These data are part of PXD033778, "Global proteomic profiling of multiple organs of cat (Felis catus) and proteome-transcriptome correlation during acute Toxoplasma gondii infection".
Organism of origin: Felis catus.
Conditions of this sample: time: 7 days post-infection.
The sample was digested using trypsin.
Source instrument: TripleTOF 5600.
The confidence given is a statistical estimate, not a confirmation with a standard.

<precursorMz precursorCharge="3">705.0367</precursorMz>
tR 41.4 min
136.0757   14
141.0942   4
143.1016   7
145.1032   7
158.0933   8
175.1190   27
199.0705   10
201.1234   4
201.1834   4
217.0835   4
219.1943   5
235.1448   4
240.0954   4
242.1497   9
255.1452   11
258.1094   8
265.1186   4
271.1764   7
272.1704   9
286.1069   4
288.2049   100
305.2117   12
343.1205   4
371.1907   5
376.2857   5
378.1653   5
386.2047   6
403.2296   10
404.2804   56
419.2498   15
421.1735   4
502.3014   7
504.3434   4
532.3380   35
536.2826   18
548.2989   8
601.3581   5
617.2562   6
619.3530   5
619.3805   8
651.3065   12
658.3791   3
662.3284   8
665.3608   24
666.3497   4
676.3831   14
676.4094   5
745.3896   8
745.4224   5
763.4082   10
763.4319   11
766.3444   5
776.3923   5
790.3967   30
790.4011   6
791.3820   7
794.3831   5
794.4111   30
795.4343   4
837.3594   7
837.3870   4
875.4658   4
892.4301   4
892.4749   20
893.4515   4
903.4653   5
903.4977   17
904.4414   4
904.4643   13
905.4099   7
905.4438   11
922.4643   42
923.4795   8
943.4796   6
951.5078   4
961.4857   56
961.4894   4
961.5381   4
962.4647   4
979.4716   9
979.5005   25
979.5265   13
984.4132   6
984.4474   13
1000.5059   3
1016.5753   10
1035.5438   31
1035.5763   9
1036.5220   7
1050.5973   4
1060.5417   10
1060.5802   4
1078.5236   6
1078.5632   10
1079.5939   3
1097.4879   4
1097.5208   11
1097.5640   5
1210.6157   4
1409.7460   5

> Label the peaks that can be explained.
y1+ +R at 175.12; y2+ +P at 272.17; y4+ +TY at 536.28; y5+ +D at 651.31; y6+ +D at 766.34; y7+ +A at 837.39; y8+ +F at 984.45; y9+ +I at 1097.52; y10+ +I at 1210.62; b1+ +(itraq8)-N at 419.25; b2+ +E at 548.30; b3+ +N at 662.33; b4+ +Q at 790.40; b5+ +L at 903.50; b6+ +I at 1016.58; y1-NH3+ at 158.09; y2-NH3+ at 255.15; Y immonium at 136.08; whole tag at 305.21

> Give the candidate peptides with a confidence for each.
1) (itraq8)-NENQLIIFADDTYPR: 99%
Another precursor seems to contribute: (itraq8)-VQSGSESVIQEYVDLR, 3+, precursor 705.04. Ions: y2+ at 288.20; y3+ at 403.23; y4+ at 502.30; b2+ at 532.34; y5+ at 665.36; y6+ at 794.41; b6+ at 892.47; y7+ at 922.46; b7+ at 979.50; y8+ at 1035.54; b8+ at 1078.56